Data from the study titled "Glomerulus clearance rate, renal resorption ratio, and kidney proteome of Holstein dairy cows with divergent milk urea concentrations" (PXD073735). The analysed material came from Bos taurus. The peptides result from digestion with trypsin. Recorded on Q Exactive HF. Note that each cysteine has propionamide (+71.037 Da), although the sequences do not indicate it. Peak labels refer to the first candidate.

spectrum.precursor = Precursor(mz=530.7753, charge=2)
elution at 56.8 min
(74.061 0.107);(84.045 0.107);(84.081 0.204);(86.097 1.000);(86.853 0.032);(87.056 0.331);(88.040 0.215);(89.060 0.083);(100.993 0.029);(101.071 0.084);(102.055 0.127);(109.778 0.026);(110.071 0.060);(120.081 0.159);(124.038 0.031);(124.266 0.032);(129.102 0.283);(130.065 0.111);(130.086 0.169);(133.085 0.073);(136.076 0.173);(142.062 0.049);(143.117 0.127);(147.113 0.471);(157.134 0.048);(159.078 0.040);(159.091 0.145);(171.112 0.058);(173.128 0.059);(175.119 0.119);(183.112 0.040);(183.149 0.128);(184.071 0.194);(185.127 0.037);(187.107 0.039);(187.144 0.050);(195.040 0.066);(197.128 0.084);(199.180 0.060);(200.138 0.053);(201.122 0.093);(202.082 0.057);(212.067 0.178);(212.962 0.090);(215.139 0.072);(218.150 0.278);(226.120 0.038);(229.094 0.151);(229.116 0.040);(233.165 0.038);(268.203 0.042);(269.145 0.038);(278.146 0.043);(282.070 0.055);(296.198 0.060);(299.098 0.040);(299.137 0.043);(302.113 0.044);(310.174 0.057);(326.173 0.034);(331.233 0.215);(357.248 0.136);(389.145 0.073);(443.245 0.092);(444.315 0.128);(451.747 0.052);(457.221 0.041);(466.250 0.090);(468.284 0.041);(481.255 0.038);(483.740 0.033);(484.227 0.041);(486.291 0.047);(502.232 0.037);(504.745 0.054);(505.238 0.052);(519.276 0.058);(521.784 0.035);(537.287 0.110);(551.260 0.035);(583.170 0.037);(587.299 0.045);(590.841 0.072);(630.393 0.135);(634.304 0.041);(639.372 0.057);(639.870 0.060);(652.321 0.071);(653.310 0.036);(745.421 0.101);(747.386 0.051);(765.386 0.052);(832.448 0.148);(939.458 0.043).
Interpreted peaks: 84.08 [immonium K-NH3], 86.10 [immonium L/I], 87.06 [a1], 88.04 [immonium D], 129.10 [y1-H2O], 130.09 [y1-NH3], 147.11 [y1], 159.09 [immonium W], 200.14 [y2-H2O], 201.12 [y2-NH3], 212.07 [b2-NH3], 218.15 [y2], 229.09 [b2], 299.10 [b3-NH3], 331.23 [y3], 389.15 [int SDW], 444.32 [y4], 502.23 [int SDWL], 630.39 [y5], 745.42 [y6], 832.45 [y7]
Peptide: NNSDWLLAK - 0.99
Mods: none; Mass error: +1.1 ppm; Matched intensity: 49%; Bond coverage: 7 of 8; Protein: NAD-capped RNA hydrolase NUDT12 (NUDT12, Q29RH3); Taxon: Bos taurus; Measured neutral mass: 1059.536 Da